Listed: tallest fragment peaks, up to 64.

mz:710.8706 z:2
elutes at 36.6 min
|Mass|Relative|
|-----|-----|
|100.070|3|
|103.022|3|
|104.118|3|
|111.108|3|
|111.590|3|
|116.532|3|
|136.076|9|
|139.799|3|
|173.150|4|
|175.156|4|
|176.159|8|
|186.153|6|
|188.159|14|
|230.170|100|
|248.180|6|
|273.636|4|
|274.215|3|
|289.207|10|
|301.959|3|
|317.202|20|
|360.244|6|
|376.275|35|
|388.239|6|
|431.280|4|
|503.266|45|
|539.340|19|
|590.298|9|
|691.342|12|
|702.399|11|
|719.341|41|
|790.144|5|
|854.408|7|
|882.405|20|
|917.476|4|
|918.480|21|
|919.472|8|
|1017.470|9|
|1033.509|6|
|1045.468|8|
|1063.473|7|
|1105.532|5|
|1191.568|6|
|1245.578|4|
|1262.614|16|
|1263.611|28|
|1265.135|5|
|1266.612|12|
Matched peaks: y1 (376.275) | y2 (539.340) | y3 (702.399) | y5 (918.480) | y6 (1033.509) | b1 (317.202) | b2 (388.239) | b3 (503.266) | b4 (590.298) | b5 (719.341) | b6 (882.405) | b7 (1045.468) | a1 (289.207) | a2 (360.244) | a5 (691.342) | a6 (854.408) | a7 (1017.470) | imm. Y (136.076) | cleaved tag (230.170)
Assignment: (tmt)-SADSEYYK(tmt), firm
Calculated mass: 1419.7288 Da
Backbone bonds with an ion: 7 of 7
From protein: Calsequestrin-2 (CASQ2, P31235)

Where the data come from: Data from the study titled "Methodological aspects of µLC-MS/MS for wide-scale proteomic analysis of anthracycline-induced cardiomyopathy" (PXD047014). This sample is of Oryctolagus cuniculus origin. The proteins were cleaved with trypsin. Mass spectrometer Q Exactive, fragmentation HCD.